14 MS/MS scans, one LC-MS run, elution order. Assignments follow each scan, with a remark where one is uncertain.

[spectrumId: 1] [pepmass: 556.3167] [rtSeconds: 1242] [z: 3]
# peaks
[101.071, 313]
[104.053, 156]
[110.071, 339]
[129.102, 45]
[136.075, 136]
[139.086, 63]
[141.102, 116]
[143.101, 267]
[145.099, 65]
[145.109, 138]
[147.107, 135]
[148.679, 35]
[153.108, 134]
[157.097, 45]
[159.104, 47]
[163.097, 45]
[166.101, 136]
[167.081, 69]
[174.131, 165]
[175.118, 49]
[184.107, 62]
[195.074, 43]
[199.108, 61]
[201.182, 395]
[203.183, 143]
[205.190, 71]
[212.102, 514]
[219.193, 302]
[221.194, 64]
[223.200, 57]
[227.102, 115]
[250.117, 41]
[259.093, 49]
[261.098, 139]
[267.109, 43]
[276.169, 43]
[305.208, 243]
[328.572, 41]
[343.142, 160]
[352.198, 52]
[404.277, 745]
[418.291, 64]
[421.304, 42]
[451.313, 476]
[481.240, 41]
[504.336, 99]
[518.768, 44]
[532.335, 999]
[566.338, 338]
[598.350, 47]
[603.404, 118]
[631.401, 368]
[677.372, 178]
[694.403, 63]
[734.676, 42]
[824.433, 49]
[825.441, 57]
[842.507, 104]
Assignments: 451.313 -> y(1) +K[iTRAQ8plex], 566.338 -> y(2) +D, 694.403 -> y(3) +Q, 825.441 -> y(4) +M, 518.768 -> y(6)++ +PN, 404.277 -> b(1) +[iTRAQ8plex]-V, 532.335 -> b(2) +Q, 631.401 -> b(3) +V, 677.372 -> y(3)-NH3, 504.336 -> a(2), 603.404 -> a(3), 184.107 -> int. PN-CO, 212.102 -> int. PN, 343.142 -> int. PNM, 101.071 -> imm. Q, 104.053 -> imm. M, 305.208 -> cleaved tag
ID: [iTRAQ8plex]-VQVPNMQDK[iTRAQ8plex]
Conf.: very likely
Elemental formula: C58[13C]14H123N19[15N]2O21S
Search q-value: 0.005

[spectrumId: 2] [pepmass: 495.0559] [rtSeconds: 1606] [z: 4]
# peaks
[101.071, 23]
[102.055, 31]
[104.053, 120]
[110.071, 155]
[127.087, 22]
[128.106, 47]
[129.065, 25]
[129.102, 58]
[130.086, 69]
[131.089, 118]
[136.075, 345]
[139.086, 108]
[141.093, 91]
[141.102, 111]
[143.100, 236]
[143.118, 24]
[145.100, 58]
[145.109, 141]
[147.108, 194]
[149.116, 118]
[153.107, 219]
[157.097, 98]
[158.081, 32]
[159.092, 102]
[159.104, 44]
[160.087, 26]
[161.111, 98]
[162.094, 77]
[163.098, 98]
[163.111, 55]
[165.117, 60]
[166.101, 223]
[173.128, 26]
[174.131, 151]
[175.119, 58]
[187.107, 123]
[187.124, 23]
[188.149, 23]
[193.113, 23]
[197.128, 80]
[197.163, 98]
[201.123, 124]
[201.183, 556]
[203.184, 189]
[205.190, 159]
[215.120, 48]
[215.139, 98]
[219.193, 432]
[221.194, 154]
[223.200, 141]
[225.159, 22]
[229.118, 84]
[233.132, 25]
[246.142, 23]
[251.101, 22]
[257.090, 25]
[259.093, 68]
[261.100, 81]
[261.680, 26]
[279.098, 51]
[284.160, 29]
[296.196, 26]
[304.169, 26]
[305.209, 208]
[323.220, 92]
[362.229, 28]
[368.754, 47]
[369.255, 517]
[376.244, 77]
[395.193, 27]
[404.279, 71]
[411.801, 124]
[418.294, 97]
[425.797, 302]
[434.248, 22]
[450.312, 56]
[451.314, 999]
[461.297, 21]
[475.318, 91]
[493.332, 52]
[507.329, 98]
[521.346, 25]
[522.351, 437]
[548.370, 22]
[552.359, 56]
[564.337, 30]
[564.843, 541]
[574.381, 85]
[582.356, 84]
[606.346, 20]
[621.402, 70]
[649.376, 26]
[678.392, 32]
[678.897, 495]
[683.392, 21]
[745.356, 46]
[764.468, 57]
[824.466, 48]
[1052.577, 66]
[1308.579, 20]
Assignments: 451.314 -> y(1) +K[iTRAQ8plex], 522.351 -> y(2) +A, 261.680 -> y(2)++, 369.255 -> b(1)++ +[iTRAQ8plex]-K[iTRAQ8plex], 425.797 -> b(2)++ +L, 507.329 -> b(3)++ +Y, 564.843 -> b(4)++ +D, 678.897 -> b(6)++ +ID, 136.075 -> imm. Y, 305.209 -> cleaved tag
ID: [iTRAQ8plex]-K[iTRAQ8plex]LYDIDVAK[iTRAQ8plex]
Conf.: likely

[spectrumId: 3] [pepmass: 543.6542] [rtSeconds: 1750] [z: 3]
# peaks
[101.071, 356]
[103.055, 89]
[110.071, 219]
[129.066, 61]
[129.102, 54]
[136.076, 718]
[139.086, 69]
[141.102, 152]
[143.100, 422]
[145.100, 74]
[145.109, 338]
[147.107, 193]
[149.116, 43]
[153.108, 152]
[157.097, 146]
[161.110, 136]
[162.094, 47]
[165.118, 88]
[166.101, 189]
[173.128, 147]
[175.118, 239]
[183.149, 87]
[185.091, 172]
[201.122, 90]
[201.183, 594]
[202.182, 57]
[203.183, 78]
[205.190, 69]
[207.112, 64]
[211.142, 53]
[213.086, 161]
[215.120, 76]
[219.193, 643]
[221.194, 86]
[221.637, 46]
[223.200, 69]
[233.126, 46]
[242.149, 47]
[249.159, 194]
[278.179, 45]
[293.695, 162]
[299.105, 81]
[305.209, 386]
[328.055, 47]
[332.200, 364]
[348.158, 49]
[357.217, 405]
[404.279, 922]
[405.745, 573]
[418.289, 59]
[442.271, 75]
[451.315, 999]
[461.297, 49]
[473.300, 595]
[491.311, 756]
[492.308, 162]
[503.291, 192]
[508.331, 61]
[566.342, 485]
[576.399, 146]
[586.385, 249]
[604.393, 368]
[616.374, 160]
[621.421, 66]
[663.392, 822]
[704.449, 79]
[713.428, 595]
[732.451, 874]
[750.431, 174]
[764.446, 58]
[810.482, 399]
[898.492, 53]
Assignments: 451.315 -> y(1) +K[iTRAQ8plex], 566.342 -> y(2) +D, 663.392 -> y(3) +P, 332.200 -> y(3)++, 750.431 -> y(4) +S, 404.279 -> b(1) +[iTRAQ8plex]-V, 491.311 -> b(2) +S, 604.393 -> b(3) +L, 732.451 -> b(4) +Q, 473.300 -> b(2)-H2O, 586.385 -> b(3)-H2O, 576.399 -> a(3), 101.071 -> imm. Q, 305.209 -> cleaved tag
ID: [iTRAQ8plex]-VSLQFSPDK[iTRAQ8plex]
Conf.: near certain
Elemental formula: C60[13C]14H121N17[15N]2O21
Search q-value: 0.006

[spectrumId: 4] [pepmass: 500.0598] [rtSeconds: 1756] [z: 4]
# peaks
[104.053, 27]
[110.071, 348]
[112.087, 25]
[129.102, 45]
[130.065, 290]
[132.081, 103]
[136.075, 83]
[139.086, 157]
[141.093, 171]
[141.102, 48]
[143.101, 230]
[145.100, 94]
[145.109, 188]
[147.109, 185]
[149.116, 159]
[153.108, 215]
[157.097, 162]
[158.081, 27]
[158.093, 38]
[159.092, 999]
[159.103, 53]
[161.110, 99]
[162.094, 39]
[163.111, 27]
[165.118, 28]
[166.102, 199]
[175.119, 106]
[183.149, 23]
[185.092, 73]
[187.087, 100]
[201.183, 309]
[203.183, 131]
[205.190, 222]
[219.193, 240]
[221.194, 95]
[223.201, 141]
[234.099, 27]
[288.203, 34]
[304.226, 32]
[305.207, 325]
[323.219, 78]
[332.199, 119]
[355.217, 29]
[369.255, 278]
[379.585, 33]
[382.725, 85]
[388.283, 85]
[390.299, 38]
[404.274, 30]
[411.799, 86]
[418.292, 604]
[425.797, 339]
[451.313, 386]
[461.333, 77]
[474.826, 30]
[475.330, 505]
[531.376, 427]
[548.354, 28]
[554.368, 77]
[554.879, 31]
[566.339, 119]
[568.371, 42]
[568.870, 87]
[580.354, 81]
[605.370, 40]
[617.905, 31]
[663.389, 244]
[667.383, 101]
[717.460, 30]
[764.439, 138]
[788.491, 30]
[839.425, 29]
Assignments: 451.313 -> y(1) +K[iTRAQ8plex], 566.339 -> y(2) +D, 663.389 -> y(3) +P, 332.199 -> y(3)++, 548.354 -> y(4)++ +K[iTRAQ8plex], 605.370 -> y(5)++ +N, 418.292 -> b(1) +[iTRAQ8plex]-L, 531.376 -> b(2) +L, 717.460 -> b(3) +W, 788.491 -> b(4) +A, 390.299 -> a(1), 159.092 -> imm. W, 305.207 -> cleaved tag
ID: [iTRAQ8plex]-LLWANK[iTRAQ8plex]PDK[iTRAQ8plex]
Conf.: very likely
Elemental formula: C72[13C]21H153N22[15N]3O22
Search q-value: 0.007

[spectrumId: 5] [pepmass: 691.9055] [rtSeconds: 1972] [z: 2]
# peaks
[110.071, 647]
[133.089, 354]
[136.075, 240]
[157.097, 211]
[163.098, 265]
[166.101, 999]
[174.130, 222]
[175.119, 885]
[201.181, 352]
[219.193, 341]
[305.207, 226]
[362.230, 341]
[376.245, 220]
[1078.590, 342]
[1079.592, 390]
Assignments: no assignments
ID: unknown

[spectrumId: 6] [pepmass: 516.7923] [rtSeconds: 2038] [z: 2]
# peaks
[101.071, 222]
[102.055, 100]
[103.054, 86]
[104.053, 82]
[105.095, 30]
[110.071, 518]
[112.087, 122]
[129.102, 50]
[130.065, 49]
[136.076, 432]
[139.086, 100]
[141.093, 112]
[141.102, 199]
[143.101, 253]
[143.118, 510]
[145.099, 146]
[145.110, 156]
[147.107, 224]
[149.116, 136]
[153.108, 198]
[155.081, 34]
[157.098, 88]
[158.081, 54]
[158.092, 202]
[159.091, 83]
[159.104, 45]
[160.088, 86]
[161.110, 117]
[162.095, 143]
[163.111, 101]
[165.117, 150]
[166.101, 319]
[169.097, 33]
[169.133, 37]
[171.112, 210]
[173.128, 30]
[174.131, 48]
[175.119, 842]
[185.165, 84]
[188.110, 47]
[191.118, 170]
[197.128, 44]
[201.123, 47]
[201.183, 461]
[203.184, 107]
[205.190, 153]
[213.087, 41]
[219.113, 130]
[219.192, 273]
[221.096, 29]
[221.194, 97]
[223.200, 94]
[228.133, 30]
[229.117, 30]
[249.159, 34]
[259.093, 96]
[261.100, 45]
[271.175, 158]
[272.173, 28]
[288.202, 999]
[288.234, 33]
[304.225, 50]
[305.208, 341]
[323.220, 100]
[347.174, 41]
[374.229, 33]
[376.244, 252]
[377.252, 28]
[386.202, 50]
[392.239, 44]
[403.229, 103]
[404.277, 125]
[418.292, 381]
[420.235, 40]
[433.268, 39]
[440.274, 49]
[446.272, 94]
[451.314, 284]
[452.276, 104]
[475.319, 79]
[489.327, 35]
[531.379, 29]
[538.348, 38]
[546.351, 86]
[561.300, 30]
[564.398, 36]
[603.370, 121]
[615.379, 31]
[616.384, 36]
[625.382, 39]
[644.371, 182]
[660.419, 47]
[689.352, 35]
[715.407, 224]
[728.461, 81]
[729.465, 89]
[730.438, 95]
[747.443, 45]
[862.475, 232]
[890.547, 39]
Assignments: no assignments
ID: unidentified

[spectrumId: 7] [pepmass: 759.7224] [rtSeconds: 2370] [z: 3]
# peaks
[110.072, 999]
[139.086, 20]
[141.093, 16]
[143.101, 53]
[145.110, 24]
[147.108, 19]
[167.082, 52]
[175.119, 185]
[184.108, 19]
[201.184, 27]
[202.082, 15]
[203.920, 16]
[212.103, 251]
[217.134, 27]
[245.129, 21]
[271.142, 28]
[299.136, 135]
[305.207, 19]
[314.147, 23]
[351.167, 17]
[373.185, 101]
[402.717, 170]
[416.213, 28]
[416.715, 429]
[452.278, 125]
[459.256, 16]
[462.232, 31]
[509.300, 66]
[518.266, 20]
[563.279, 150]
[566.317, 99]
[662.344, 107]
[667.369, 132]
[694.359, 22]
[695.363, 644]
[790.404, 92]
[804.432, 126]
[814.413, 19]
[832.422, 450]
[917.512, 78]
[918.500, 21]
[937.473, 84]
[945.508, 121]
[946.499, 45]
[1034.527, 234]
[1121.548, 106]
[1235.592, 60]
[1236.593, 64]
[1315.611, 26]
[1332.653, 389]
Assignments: no assignments
ID: no confident match

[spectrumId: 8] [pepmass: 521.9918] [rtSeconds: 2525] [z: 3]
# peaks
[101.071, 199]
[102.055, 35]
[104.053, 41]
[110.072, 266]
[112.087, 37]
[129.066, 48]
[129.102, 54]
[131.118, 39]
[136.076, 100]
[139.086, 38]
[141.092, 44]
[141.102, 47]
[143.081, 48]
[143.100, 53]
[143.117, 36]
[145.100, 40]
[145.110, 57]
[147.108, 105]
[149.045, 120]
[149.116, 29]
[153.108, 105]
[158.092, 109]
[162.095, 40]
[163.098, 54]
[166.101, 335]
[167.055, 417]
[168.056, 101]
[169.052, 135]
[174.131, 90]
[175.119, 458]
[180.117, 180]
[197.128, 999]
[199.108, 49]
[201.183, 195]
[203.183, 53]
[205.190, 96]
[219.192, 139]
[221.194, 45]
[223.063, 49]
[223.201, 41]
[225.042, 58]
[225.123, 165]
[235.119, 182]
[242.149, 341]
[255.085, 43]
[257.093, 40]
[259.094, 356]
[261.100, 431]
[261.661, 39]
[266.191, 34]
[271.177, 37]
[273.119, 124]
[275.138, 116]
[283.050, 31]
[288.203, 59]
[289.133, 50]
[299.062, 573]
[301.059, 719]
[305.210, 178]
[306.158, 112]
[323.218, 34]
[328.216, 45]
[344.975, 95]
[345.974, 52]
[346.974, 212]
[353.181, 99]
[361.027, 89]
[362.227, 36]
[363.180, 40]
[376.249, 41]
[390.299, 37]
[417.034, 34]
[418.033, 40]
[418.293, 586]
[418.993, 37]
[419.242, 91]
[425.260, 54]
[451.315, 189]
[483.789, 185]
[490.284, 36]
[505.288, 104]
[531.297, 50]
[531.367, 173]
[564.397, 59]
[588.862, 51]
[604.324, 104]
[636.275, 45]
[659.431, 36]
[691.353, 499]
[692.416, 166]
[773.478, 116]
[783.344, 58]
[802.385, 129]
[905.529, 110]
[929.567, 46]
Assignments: 175.119 -> y(1) +R, 288.203 -> y(2) +I, 425.260 -> y(3) +H, 261.661 -> y(4)++ +P, 692.416 -> y(6) +GI, 905.529 -> y(9) +GGV, 418.293 -> b(1) +[iTRAQ8plex]-I, 659.431 -> b(3) +LQ, 773.478 -> b(5) +GG, 929.567 -> b(7) +VG, 158.092 -> y(1)-NH3, 271.177 -> y(2)-NH3, 505.288 -> y(4)-NH3, 390.299 -> a(1), 101.071 -> imm. Q, 110.072 -> imm. H, 112.087 -> imm. R-NH3, 305.210 -> cleaved tag
ID: [iTRAQ8plex]-ILQGGVGIPHIR
Conf.: very likely
Elemental formula: C64[13C]7H122N21[15N]O17
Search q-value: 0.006

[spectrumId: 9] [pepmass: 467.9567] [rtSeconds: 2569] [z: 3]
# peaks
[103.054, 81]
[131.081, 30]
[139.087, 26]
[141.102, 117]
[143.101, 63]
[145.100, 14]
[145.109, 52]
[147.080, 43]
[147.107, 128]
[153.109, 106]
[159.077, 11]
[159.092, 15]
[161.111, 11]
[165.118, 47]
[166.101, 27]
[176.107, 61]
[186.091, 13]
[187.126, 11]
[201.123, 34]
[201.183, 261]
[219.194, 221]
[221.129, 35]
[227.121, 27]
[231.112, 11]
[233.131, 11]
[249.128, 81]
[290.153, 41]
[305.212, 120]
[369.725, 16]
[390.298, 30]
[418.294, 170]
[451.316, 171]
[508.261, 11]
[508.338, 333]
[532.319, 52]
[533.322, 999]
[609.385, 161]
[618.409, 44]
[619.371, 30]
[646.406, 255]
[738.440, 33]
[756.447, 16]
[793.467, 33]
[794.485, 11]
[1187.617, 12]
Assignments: 451.316 -> y(1) +K[iTRAQ8plex], 508.338 -> y(2) +G, 609.385 -> y(3) +T, 418.294 -> b(1) +[iTRAQ8plex]-L, 793.467 -> b(4) +FVE, 390.298 -> a(1), 305.212 -> cleaved tag
ID: [iTRAQ8plex]-LFVETGK[iTRAQ8plex]
Conf.: very likely
Elemental formula: C51[13C]14H108N14[15N]2O17
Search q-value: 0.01

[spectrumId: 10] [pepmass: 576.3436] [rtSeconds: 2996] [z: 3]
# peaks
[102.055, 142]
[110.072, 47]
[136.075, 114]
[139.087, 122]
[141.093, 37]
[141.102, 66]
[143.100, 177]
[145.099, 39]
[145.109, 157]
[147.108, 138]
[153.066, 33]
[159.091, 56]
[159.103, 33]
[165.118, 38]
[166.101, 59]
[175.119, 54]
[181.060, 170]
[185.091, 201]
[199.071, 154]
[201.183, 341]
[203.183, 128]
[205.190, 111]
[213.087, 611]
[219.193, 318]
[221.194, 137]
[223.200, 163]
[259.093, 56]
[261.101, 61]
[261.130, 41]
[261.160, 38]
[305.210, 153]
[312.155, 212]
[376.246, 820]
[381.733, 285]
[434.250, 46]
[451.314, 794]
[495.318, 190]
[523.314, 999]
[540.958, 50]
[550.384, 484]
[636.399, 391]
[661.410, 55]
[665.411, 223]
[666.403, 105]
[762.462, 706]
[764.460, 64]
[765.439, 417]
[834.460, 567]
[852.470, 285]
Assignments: no assignments
ID: no reliable match

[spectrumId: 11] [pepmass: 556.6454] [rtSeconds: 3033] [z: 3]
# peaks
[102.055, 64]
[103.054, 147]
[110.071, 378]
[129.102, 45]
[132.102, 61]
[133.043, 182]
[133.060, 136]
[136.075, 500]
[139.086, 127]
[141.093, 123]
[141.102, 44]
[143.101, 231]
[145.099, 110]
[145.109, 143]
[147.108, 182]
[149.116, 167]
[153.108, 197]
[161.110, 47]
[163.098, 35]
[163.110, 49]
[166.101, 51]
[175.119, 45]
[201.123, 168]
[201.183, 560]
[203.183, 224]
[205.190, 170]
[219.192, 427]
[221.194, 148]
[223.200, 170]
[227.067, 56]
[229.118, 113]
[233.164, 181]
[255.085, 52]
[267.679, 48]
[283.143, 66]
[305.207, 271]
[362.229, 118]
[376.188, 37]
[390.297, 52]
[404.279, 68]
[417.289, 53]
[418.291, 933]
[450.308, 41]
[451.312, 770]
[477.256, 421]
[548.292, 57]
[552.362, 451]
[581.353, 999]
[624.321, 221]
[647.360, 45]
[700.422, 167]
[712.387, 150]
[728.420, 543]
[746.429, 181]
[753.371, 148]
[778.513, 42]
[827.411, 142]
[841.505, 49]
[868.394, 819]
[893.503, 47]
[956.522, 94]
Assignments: 451.312 -> y(1) +K[iTRAQ8plex], 552.362 -> y(2) +T, 712.387 -> y(3) +C[Carbamidomethyl], 827.411 -> y(4) +D, 418.291 -> b(1) +[iTRAQ8plex]-L, 581.353 -> b(2) +Y, 728.420 -> b(3) +F, 841.505 -> b(4) +L, 956.522 -> b(5) +D, 267.679 -> y(2)-H2O++, 390.297 -> a(1), 700.422 -> a(3), 133.043 -> imm. C(cam), 136.075 -> imm. Y, 305.207 -> cleaved tag
ID: [iTRAQ8plex]-LYFLDC[Carbamidomethyl]TK[iTRAQ8plex]
Conf.: near certain
Elemental formula: C63[13C]14H122N16[15N]2O20S
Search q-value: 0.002

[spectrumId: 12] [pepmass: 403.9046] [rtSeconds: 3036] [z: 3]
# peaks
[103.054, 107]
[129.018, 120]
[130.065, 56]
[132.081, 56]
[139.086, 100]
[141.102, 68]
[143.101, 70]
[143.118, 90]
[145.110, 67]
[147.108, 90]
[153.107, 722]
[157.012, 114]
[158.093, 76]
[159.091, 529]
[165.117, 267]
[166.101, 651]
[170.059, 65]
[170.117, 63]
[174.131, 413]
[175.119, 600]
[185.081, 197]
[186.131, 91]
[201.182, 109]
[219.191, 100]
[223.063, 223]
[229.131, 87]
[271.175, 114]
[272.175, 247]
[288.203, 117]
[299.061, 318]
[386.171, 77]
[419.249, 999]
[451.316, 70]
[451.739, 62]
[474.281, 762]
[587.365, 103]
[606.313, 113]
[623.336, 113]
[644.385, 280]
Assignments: 175.119 -> y(1) +R, 288.203 -> y(2) +L, 474.281 -> y(3) +W, 587.365 -> y(4) +I, 644.385 -> y(5) +G, 158.093 -> y(1)-NH3, 271.175 -> y(2)-NH3, 229.131 -> y(3)-NH3++, 606.313 -> b(3)-NH3, 159.091 -> imm. W
ID: [iTRAQ8plex]-NFGIWLR
Conf.: near certain
Elemental formula: C51[13C]7H88N15[15N]O12
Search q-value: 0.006

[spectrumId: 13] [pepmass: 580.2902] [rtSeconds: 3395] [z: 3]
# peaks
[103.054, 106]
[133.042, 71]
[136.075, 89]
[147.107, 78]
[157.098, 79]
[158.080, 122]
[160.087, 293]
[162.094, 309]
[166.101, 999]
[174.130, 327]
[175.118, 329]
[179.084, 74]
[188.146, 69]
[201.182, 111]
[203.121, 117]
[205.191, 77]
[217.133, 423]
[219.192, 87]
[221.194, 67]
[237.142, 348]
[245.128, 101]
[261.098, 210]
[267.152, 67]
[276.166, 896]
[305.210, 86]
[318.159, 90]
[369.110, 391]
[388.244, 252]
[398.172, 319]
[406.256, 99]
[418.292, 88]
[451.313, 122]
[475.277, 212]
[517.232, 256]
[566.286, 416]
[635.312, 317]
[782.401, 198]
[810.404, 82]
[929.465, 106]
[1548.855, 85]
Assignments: 175.118 -> y(1) +R, 276.166 -> y(2) +T, 635.312 -> y(5) +PFD, 318.159 -> y(5)++, 406.256 -> b(1) +[iTRAQ8plex]-T, 566.286 -> b(2) +C[Carbamidomethyl], 810.404 -> b(4) +PF, 133.042 -> imm. C(cam), 305.210 -> cleaved tag
ID: [iTRAQ8plex]-TC[Carbamidomethyl]PFFFPFDTR
Conf.: very likely
Elemental formula: C76[13C]7H115N18[15N]O20S
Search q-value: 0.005

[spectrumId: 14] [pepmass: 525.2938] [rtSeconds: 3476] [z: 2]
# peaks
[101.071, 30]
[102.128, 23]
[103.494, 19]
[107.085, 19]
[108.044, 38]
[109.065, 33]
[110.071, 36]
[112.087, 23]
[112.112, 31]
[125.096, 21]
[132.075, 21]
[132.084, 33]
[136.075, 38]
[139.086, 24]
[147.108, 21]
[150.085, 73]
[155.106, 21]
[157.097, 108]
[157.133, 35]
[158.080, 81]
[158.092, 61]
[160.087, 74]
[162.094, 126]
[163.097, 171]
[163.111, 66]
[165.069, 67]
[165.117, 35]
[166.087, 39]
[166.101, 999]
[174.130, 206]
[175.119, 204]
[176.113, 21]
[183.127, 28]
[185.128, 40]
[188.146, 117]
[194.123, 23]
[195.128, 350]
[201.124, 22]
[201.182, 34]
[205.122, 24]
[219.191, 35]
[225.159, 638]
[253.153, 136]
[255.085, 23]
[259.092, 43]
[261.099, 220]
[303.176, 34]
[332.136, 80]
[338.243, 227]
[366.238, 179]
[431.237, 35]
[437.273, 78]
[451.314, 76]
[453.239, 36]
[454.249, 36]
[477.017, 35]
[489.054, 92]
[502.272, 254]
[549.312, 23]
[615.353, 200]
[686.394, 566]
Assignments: no assignments
ID: unknown

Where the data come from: Protein digestion was performed with trypsin. Acquisition was done on Q Exactive.